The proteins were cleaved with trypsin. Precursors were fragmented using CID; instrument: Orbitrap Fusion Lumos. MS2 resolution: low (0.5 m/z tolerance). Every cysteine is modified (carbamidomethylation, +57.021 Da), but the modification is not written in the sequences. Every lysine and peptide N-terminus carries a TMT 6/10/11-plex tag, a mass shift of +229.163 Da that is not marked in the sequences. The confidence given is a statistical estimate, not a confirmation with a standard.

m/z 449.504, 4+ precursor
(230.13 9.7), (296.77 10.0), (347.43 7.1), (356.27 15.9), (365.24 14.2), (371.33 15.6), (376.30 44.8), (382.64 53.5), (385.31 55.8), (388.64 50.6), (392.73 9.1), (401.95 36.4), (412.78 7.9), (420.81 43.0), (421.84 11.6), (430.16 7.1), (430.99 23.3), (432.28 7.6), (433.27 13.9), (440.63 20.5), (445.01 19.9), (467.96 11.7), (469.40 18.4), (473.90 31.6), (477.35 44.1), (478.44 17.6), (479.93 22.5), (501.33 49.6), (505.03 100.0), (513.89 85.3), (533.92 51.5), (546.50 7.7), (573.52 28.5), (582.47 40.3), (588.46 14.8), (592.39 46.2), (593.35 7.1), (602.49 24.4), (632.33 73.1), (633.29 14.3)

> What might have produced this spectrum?
EAAMHALLHSEK (prob. 99%)

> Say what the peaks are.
[(296.77, "y3 2+"), (365.24, "y4 2+"), (376.30, "y1"), (385.31, "b5 2+"), (388.64, "y8 3+"), (401.95, "b9 3+"), (420.81, "b6 2+"), (430.16, "b2"), (432.28, "y9 3+"), (445.01, "precursor-H2O 4+"), (477.35, "b7 2+"), (479.93, "y11 3+"), (501.33, "b3"), (513.89, "y7 2+"), (533.92, "b8 2+"), (573.52, "y8-H2O 2+"), (582.47, "y8 2+"), (592.39, "y3"), (602.49, "b9 2+"), (632.33, "b4"), (633.29, "b4 isotope")]

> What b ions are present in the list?
b2, b3, b4, b5, b6, b7, b8 and b9.